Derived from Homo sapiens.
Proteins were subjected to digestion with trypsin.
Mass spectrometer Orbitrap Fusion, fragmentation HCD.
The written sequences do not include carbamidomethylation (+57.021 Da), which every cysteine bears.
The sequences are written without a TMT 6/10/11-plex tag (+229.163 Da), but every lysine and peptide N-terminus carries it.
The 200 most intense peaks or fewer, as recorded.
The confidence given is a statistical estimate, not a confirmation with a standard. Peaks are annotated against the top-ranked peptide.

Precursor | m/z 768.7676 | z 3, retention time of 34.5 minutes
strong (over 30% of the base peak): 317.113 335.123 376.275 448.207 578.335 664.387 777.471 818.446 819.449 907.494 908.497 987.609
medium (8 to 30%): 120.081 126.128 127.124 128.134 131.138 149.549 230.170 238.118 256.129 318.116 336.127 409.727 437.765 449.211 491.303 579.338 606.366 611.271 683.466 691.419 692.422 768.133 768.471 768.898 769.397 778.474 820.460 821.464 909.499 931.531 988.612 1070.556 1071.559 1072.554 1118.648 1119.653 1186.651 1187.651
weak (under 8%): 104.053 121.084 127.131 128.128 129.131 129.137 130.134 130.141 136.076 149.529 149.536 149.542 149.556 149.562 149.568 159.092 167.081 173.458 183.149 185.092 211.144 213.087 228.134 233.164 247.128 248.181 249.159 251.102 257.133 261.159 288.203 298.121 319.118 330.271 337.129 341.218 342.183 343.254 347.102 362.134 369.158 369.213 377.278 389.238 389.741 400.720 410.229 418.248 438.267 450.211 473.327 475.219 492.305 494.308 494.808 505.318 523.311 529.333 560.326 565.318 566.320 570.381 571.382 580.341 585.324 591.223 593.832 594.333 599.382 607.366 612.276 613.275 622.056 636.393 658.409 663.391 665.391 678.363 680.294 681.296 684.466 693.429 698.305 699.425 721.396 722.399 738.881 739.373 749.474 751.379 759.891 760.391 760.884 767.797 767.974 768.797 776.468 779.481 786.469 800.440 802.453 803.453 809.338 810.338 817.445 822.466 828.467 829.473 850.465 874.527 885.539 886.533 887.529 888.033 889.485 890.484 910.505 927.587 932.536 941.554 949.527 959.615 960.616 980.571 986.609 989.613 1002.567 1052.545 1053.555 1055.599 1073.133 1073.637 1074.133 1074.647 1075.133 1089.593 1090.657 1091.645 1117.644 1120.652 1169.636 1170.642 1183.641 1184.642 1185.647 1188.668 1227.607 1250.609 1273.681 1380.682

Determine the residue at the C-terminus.
Residue: lysine (K).

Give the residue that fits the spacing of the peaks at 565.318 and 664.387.
Peak-to-peak difference 99.069; matches valine (V), residue mass 99.068.

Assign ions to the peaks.
376.275 [y1+ +K] | 505.318 [y2+ +E] | 606.366 [y3+ +T] | 721.396 [y4+ +D] | 818.446 [y5+ +P] | 409.727 [y5++] | 931.531 [y6+ +L] | 1002.567 [y7+ +A] | 1089.593 [y8+ +S] | 1186.651 [y9+ +P] | 593.832 [y9++] | 418.248 [b2+ +TS] | 565.318 [b3+ +F] | 664.387 [b4+ +V] | 777.471 [b5+ +L] | 874.527 [b6+ +P] | 987.609 [b7+ +L] | 1118.648 [b8+ +M] | 800.440 [y5-H2O+] | 400.720 [y5-H2O++] | 1169.636 [y9-NH3+] | 636.393 [a4+] | 749.474 [a5+] | 959.615 [a7+] | 1090.657 [a8+] | 167.081 [internal PS-H2O] | 183.149 [internal LP-CO] | 185.092 [internal PS] | 211.144 [internal LP] | 213.087 [internal PD] | 238.118 [internal PSA-H2O] | 256.129 [internal PSA] | 342.183 [internal PLM] | 369.213 [internal PSAL] | 104.053 [imm. M] | 120.081 [imm. F] | 230.170 [intact tag] | 126.128 [reporter] | 127.124 [reporter] | 127.131 [reporter] | 128.128 [reporter] | 128.134 [reporter] | 129.131 [reporter] | 129.137 [reporter] | 130.134 [reporter] | 130.141 [reporter] | 131.138 [reporter] | 121.084 [imm. F iso1] | 257.133 [internal PSA iso1] | 377.278 [y1+ iso1] | 410.229 [y5++ iso1] | 566.320 [b3+ iso1] | 594.333 [y9++ iso1] | 607.366 [y3+ iso1] | 665.391 [b4+ iso1] | 722.399 [y4+ iso1] | 778.474 [b5+ iso1] | 779.481 [b5+ iso2] | 819.449 [y5+ iso1] | 820.460 [y5+ iso2] | 821.464 [y5+ iso3] | 932.536 [y6+ iso1] | 960.616 [a7+ iso1] | 988.612 [b7+ iso1] | 989.613 [b7+ iso2] | 1119.653 [b8+ iso1] | 1120.652 [b8+ iso2] | 1170.642 [y9-NH3+ iso1] | 1187.651 [y9+ iso1]

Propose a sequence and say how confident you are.
TSFVLPLMPSALPDTEK, probability 99%

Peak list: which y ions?
y1, y2, y3, y4, y5, y6, y7, y8 and y9.

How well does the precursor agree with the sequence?
The error is -1.9 ppm relative to the theoretical m/z of 768.7690.